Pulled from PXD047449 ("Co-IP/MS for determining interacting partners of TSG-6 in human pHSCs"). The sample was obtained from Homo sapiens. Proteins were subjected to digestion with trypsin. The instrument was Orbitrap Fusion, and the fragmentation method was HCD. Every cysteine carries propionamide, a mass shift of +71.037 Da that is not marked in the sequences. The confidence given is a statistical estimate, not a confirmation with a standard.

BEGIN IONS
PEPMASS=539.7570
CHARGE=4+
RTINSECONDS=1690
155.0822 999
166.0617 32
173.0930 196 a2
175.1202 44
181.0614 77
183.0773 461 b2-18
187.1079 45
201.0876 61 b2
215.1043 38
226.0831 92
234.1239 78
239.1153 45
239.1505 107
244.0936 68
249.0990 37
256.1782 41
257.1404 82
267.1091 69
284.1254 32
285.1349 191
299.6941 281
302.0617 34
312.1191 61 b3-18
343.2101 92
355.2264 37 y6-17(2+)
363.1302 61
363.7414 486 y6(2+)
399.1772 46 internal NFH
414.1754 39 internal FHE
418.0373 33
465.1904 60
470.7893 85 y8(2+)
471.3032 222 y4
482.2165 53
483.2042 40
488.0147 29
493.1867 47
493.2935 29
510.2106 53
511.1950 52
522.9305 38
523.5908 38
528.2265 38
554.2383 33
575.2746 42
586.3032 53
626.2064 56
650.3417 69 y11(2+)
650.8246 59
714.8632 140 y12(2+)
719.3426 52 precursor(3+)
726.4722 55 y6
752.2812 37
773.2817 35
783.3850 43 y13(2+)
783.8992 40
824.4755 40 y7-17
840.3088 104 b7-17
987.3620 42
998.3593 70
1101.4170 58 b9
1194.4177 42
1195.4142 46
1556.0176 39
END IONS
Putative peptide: EAENFHEEDDVDVRPARK
Reliability: 0.90
Modifications: none; Calculated monoisotopic mass: 2154.9930 Da; Intensity explained: 38%; Bonds covered: 8 of 17; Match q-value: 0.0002; Protein: Nexilin (NEXN, Q0ZGT2); Residues: 485-502; Taxon: Homo sapiens; Precursor neutral mass: 2154.999 Da